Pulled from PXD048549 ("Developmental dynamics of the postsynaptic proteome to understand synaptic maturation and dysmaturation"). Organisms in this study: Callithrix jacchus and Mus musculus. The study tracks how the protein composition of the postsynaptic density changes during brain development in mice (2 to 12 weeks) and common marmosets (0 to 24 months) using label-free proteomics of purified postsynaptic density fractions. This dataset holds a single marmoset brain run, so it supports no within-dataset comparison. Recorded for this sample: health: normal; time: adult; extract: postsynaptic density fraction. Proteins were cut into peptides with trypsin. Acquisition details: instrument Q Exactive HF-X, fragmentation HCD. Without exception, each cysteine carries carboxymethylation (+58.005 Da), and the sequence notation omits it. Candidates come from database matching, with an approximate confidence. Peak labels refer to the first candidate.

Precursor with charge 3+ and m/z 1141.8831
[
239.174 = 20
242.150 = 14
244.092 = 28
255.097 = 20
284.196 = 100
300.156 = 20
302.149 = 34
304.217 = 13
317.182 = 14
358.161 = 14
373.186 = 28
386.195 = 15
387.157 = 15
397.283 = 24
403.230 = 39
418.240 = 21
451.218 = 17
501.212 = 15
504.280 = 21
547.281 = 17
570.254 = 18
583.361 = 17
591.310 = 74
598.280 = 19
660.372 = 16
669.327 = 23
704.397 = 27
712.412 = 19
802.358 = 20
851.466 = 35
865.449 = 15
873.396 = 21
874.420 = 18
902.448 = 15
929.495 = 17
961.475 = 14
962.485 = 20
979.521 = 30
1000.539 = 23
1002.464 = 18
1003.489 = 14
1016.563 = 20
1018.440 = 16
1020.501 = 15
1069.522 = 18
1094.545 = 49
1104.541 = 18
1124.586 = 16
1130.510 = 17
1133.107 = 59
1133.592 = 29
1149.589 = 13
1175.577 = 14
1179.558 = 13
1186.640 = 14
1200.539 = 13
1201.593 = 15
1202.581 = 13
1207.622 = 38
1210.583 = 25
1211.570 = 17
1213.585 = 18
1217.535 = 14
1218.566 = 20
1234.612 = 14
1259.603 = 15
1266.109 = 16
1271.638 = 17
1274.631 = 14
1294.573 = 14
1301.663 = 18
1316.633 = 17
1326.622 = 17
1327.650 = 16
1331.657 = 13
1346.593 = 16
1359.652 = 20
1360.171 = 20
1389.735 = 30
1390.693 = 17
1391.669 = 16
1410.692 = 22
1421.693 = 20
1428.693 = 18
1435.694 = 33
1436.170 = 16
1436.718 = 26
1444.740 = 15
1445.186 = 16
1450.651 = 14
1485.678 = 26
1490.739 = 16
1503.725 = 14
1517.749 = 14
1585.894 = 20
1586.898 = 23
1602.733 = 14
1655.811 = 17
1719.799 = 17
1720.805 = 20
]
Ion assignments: 865.449 y7 | 1069.522 y9 | 1213.585 y11 | 1428.693 y14 | 1485.678 y15 | 1719.799 y17 | 1002.464 y19++ | 1210.583 y23++ | 1274.631 y24++ | 1359.652 y26++ | 1149.589 y11-CH4SO | 1410.692 y14-H2O | 1421.693 y15-CH4SO | 1201.593 y23-H2O++ | 1266.109 y24-NH3++ | 1720.805 y17 isotope
Proposed sequence: LSDQCTGLQGFLVFHSFGGGTGSGFTSLLM(+15.99)ER, probability 90%
Elemental formula: C150H227N39O49S2
Precursor mass error: +10.6 ppm
Share of listed intensity explained: 14%
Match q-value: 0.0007
Observed mass: 3422.627 Da